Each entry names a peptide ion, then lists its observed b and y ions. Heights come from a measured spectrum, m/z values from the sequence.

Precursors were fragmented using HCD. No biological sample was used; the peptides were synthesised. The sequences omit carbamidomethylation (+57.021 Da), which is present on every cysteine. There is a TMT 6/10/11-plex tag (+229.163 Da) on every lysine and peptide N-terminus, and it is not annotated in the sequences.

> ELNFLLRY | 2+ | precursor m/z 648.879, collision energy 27
    182.081,5 y1+
    338.182,6 y2+
    359.213,25 b1+
    472.297,11 b2+
    558.342,100 b7++
    586.340,23 b3+
    711.419,9 y5+
    733.408,51 b4+
    825.462,14 y6+
    846.492,67 b5+
    938.546,39 y7+
    959.576,37 b6+

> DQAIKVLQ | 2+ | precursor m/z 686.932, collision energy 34
    147.076,8 y1+
    260.160,2 y2+
    345.197,50 b1+
    473.256,20 b2+
    507.821,76 b5++
    544.293,27 b3+
    557.355,100 b6++
    613.897,93 b7++
    657.377,25 b4+
    716.487,15 y4+
    829.571,6 y5+
    900.608,7 y6+
    1028.667,9 y7+

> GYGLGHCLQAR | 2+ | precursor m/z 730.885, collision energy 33
    175.119,82 y1+
    287.192,54 b1+
    450.255,41 b2+
    487.739,85 b7++
    507.276,29 b3+
    544.281,59 b8++
    608.311,100 b9++
    620.361,25 b4+
    643.829,26 b10++
    677.382,37 b5+
    784.388,22 y6+
    814.441,36 b6+
    841.410,50 y7+
    974.472,24 b7+
    1011.515,33 y9+
    1174.579,30 y10+
    1286.651,60 b10+

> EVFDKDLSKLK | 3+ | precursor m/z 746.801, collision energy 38
    359.213,79 b1+
    376.276,69 y1+
    423.812,10 y3++
    458.281,43 b2+
    467.328,7 y4++
    489.360,29 y2+
    523.871,100 y5++
    581.384,8 y6++
    596.834,85 b6++
    605.350,15 b3+
    653.376,13 b7++
    720.377,89 b4+
    760.013,96 y7++
    817.526,16 y8++
    846.618,12 y3+
    875.521,21 b9++
    891.061,27 y9++
    932.063,16 b10++
    933.650,14 y4+
    940.595,24 y10++
    1046.734,42 y5+
    1161.761,7 y6+
    1192.661,39 b6+

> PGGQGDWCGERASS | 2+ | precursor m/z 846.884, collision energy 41
    384.244,12 b2+
    420.220,21 y4+
    441.266,16 b3+
    569.324,13 b4+
    606.284,6 y6+
    626.346,10 b5+
    715.328,16 b11++
    741.373,100 b6+
    766.315,11 y7+
    927.452,13 b7+
    952.394,90 y8+
    1087.483,10 b8+
    1124.443,7 y10+
    1366.544,8 y13+